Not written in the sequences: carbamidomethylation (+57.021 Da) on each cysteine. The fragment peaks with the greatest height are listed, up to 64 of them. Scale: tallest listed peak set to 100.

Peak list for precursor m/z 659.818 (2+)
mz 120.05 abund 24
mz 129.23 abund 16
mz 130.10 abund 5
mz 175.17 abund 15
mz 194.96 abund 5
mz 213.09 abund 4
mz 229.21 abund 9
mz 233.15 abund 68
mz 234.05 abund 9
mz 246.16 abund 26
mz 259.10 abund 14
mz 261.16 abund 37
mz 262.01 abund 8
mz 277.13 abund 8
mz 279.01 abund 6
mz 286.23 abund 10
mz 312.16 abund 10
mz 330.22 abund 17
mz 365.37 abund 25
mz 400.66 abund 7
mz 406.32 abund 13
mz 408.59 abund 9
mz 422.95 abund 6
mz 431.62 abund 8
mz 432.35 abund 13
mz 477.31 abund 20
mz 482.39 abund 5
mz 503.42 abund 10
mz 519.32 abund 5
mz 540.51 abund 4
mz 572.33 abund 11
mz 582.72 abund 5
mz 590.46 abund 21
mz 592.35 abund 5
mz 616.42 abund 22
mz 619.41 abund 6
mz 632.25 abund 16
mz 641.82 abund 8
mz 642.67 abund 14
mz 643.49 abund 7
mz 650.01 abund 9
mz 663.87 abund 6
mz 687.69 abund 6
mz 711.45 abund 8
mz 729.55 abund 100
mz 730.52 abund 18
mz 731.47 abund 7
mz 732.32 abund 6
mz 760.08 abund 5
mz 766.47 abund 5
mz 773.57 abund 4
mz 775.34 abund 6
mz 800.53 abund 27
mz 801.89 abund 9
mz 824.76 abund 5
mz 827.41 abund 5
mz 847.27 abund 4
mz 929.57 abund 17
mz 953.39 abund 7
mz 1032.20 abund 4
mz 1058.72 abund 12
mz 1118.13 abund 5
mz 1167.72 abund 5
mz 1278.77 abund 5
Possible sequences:
- LFEEAPEAADAR, 99%
Modified residues: none; Molecular formula: C57H87N15O21; Intensity explained: 57%; Protein match: Bifunctional glutamine synthetase adenylyltransferase/adenylyl-removing enzyme (glnE, A0A2N9AZL1); Residues: 82-93; Taxon: Methylorubrum extorquens; Neutral mass: 1317.621 Da; Order not fixed by the main ion series: L1-F2, A9-D10
Assignments:
mz,ion
120.05,immonium F
175.17,y1
229.21,y2-NH3
233.15,a2
246.16,y2
261.16,b2
365.37,y7^2
432.35,y4
503.42,y5
519.32,b4
572.33,b5-H2O
590.46,b5
632.25,y6
687.69,b6
711.45,y7-H2O
729.55,y7
730.52,y7+i
800.53,y8
929.57,y9
1058.72,y10

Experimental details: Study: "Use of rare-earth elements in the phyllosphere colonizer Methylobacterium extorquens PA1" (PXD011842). Sample origin: Methylorubrum extorquens PA1. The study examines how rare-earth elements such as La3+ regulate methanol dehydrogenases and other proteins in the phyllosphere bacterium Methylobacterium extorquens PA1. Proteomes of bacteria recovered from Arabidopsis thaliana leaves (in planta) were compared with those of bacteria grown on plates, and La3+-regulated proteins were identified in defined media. Peptides were produced with trypsin as the protease. Spectra were acquired by HCD fragmentation; the instrument was Orbitrap Fusion. Fragment m/z values are accurate only to about 0.5.